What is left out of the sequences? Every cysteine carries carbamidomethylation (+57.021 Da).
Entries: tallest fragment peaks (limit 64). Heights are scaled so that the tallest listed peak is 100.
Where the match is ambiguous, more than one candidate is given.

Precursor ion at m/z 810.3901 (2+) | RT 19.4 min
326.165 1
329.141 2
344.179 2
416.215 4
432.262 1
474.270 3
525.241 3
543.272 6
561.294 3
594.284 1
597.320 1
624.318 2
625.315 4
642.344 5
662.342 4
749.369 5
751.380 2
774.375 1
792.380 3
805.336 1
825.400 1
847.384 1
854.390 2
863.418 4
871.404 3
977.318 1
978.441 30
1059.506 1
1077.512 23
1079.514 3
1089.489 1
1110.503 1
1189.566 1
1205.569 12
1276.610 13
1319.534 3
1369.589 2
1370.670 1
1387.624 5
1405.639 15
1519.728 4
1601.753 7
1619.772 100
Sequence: TLEAQVDNSTSGIER [firm]
Molecular formula: C65H110N20O28
Mass error: -8.8 ppm
Cleavages seen: 10 of 14
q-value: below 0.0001
Observed mass: 1618.766 Da
Labelled peaks: 326.165 is b3-H2O | 329.141 is int(EAQ) | 344.179 is b3 | 474.270 is y4 | 543.272 is b5 | 561.294 is y5 | 594.284 is y11-H2O^2 | 625.315 is b6-NH3 | 642.344 is b6 | 662.342 is y6 | 749.369 is y7 | 854.390 is b8-NH3 | 863.418 is y8 | 871.404 is b8 | 978.441 is y9 | 1059.506 is b10 | 1077.512 is y10 | 1205.569 is y11 | 1276.610 is y12 | 1387.624 is y13-H2O | 1405.639 is y13 | 1619.772 is prec

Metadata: Material from Periconia digitata was analysed. Sample details: strain: Y3 (CNCM I-4278); material: mycelium. Proteolytic enzyme: trypsin. Analysis was carried out on timsTOF Pro.